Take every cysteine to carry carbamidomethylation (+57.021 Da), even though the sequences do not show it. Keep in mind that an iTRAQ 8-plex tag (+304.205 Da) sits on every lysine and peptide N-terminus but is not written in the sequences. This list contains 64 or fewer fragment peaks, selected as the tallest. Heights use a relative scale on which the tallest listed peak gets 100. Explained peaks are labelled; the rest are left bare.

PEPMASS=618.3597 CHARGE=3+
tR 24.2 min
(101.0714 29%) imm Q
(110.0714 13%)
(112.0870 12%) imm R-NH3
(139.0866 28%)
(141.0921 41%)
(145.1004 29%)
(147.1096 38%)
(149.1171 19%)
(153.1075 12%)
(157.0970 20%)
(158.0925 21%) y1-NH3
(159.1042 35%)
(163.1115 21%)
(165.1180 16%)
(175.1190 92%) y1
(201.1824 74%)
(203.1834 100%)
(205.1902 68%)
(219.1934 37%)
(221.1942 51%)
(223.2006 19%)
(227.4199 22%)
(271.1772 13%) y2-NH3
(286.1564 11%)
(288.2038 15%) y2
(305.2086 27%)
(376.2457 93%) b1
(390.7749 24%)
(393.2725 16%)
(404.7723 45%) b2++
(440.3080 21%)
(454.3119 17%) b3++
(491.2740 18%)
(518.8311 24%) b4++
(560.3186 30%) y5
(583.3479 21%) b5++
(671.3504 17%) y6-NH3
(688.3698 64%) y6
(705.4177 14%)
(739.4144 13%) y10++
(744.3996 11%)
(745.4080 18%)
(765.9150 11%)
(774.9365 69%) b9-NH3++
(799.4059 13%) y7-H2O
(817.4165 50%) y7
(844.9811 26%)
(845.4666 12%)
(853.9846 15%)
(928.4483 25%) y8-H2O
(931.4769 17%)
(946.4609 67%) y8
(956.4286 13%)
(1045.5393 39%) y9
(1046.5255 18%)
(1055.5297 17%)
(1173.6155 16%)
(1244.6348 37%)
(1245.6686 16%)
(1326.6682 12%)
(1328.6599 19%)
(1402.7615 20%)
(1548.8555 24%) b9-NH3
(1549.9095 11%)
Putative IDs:
1. AKVEEQGSQIR [very strong]
Calculated mass: 1852.0628 Da | Precursor error: -3.0 ppm | Explained intensity: 43% | Backbone bonds with an ion: 8 of 10 | Measured neutral mass: 1852.057 Da | Order not fixed by the main ion series: G7-Q9

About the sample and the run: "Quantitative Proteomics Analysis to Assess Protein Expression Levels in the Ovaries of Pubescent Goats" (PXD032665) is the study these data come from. The material is from Capra hircus. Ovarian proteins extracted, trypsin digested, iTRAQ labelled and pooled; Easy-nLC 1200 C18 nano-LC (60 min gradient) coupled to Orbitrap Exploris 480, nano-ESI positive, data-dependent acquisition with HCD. Sample conditions: strain: Anhui white goat; material: ovary; itraq mix: prepubertal and pubertal ovaries. Digest: trypsin.